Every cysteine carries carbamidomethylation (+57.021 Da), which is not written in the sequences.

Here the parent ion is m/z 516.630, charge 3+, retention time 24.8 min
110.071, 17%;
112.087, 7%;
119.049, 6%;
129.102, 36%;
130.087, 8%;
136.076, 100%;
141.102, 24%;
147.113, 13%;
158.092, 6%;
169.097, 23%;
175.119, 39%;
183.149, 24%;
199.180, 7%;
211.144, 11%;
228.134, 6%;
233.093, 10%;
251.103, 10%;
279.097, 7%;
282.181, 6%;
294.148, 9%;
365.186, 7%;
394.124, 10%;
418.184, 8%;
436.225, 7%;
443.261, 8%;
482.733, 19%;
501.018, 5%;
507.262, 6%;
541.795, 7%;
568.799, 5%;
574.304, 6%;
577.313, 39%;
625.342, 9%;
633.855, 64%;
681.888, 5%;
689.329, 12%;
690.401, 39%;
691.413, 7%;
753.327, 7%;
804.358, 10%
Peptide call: APIIAVTRNHQTAR (90%)
Modified residues: none
Chemical formula: C66H114N24O19
Calculated mass: 1546.8692 Da
Backbone bonds with an ion: 5 of 13
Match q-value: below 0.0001
Neutral mass: 1546.868 Da
Identified fragments: 110.071 = imm. H | 112.087 = imm. R-NH3 | 141.102 = a2 | 158.092 = y1-NH3 | 169.097 = b2 | 175.119 = y1 | 183.149 = internal PI-CO | 211.144 = internal PI | 282.181 = b3 | 541.795 = y9++ | 568.799 = y10-NH3++ | 577.313 = y10++ | 625.342 = y11-NH3++ | 633.855 = y11++ | 681.888 = y12-NH3++ | 690.401 = y12++
Probable second peptide in the scan: YDDMAAAM[Oxidation]K (2+), giving 147.113 = y1 | 279.097 = b2 | 294.148 = y2 | 365.186 = y3 | 394.124 = b3 | 436.225 = y4 | 507.262 = y5 | 753.327 = y7

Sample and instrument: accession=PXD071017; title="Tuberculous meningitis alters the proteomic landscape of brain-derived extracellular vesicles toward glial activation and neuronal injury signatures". Source species: Oryctolagus cuniculus. Sample conditions: material: brain-derived extracellular vesicles. Proteins were digested with trypsin. Measured on Orbitrap Exploris 240.